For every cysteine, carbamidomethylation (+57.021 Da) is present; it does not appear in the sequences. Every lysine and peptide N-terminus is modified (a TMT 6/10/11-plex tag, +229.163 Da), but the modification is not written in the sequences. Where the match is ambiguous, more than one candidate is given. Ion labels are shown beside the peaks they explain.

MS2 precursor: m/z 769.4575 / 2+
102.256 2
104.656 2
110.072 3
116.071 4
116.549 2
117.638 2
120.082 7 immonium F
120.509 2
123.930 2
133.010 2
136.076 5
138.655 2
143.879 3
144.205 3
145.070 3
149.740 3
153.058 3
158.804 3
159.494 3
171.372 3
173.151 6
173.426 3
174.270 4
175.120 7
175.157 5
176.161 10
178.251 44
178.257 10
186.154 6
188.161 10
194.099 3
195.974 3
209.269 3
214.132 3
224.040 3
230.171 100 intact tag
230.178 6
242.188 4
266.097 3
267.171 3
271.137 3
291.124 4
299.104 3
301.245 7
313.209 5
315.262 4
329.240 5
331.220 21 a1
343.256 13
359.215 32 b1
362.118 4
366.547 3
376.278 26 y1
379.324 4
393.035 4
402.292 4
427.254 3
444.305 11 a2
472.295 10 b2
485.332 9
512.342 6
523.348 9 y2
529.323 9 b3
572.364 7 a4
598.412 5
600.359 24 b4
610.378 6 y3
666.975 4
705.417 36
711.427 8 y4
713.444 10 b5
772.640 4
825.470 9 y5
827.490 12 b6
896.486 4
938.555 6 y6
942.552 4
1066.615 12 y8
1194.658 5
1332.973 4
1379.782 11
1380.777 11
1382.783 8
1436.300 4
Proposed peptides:
  EIGALNTSFK (very high, 99%)
Elemental formula: C64[13C]8H118N14[15N]2O20; Calculated mass: 1536.8917 Da; Precursor error: +5.7 ppm; Explained intensity: 46%; Bond coverage: 9 of 9; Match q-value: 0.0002; Source protein: Serine-type D-Ala-D-Ala carboxypeptidase (Dhaf_1647, B8FPG8); Protein's organism: Desulfitobacterium hafniense; Neutral mass: 1536.900 Da

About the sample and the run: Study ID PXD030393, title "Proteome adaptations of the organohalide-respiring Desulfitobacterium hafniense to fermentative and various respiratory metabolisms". Source species: Desulfitobacterium hafniense DCB-2. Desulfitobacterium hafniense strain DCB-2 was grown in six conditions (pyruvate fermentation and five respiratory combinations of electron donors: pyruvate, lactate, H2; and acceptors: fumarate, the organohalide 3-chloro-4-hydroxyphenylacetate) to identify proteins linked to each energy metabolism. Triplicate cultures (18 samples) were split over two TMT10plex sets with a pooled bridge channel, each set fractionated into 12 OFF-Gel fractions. Sample details: strain: DCB-2; material: cells; extract: OFF-Gel peptide fraction; fraction: 07. Protein digestion was performed with trypsin. For these measurements the instrument was Orbitrap Fusion Lumos and fragmentation was done by HCD.